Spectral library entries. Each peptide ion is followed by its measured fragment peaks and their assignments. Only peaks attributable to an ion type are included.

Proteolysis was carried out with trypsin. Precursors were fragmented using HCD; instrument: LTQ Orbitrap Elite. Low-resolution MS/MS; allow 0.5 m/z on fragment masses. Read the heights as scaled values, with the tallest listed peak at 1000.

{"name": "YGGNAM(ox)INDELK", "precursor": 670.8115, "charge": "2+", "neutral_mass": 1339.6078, "mz": [129.1, 147.0, 193.2, 221.0, 260.2, 278.1, 364.1, 371.2, 375.2, 389.2, 392.1, 435.4, 439.6, 446.2, 561.1, 601.3, 618.3, 619.3, 731.4, 732.4, 878.4, 879.5, 949.5, 950.5, 1120.6, 1177.6], "intensity": [706, 655, 152, 591, 503, 210, 159, 291, 318, 213, 240, 154, 150, 424, 159, 156, 1000, 237, 973, 442, 697, 208, 536, 238, 223, 341], "annotation": ["y1-H2O", "y1", "a2", "b2", "y2", "b3", "a4", "y3-H2O", "b4-NH3", "y3", "b4", "a5", "y7++", "b5-NH3", "y10++", "y5-NH3", "y5", "y5 isotope", "y6", "y6 isotope", "y7", "y7 isotope", "y8", "y8 isotope", "y10", "y11"]}
Match confidence: 99%

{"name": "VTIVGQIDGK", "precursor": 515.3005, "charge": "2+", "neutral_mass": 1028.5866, "mz": [147.1, 173.1, 183.1, 186.1, 201.1, 204.2, 296.2, 314.2, 319.2, 415.2, 432.3, 560.3, 617.4, 618.4, 716.5, 717.4, 829.5, 830.5, 930.6], "intensity": [100, 526, 182, 391, 479, 127, 348, 104, 224, 156, 141, 91, 1000, 292, 663, 261, 534, 178, 141], "annotation": ["y1", "a2", "b2-H2O", "y2-H2O", "b2", "y2", "b3-H2O", "b3", "y3", "y4-NH3 or y8++", "y4", "y5", "y6", "y6 isotope", "y7", "y7 isotope", "y8", "y8 isotope", "y9"]}
Match confidence: 99%

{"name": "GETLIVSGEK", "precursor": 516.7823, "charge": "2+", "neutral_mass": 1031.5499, "mz": [129.1, 147.1, 159.0, 169.1, 187.1, 270.1, 288.1, 333.3, 373.3, 383.2, 401.2, 414.9, 420.3, 421.2, 496.3, 501.3, 508.0, 519.3, 520.2, 595.5, 632.4, 633.4, 745.5, 746.5, 846.5, 847.5], "intensity": [73, 88, 302, 41, 619, 199, 231, 148, 115, 200, 98, 115, 379, 56, 89, 36, 313, 616, 193, 41, 1000, 288, 371, 132, 421, 174], "annotation": ["y1-H2O", "y1", "a2", "b2-H2O", "b2", "b3-H2O", "b3", "y3", "y7++ or a4", "b4-H2O", "b4", "y8-H2O++", "y4", "y4 isotope", "b5-H2O", "y5-H2O", "precursor-H2O++", "y5", "y5 isotope", "b6-H2O", "y6", "y6 isotope", "y7", "y7 isotope", "y8", "y8 isotope"]}
Match confidence: 99%

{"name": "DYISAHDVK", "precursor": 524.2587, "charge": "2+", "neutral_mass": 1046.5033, "mz": [129.1, 136.0, 147.0, 228.1, 246.2, 251.1, 279.1, 361.3, 385.4, 392.2, 479.3, 498.3, 515.4, 569.3, 570.4, 656.4, 657.4, 751.4, 769.5, 770.4, 802.4, 803.3], "intensity": [153, 117, 182, 46, 286, 1000, 546, 60, 220, 59, 61, 130, 135, 143, 43, 854, 238, 48, 546, 218, 197, 61], "annotation": ["y1-H2O", "immonium Y", "y1", "y2-H2O", "y2", "a2", "b2", "y3", "y7++", "b3", "b4", "y4", "precursor-H2O++", "y5", "y5 isotope", "y6", "y6 isotope", "y7-H2O", "y7", "y7 isotope", "b7", "b7 isotope"]}
Match confidence: 99%

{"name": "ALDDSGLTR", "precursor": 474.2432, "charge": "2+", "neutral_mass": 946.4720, "mz": [157.1, 175.1, 185.1, 276.2, 300.1, 389.2, 438.9, 446.3, 447.3, 533.3, 534.3, 630.3, 631.3, 648.3, 649.3, 763.4, 764.4, 876.5], "intensity": [1000, 47, 288, 31, 72, 24, 44, 161, 38, 352, 64, 22, 33, 429, 113, 971, 314, 26], "annotation": ["a2", "y1", "b2", "y2", "b3", "y3", "y8++", "y4", "y4 isotope", "y5", "y5 isotope", "y6-H2O", "y6-NH3", "y6", "y6 isotope", "y7", "y7 isotope", "y8"]}
Match confidence: 99%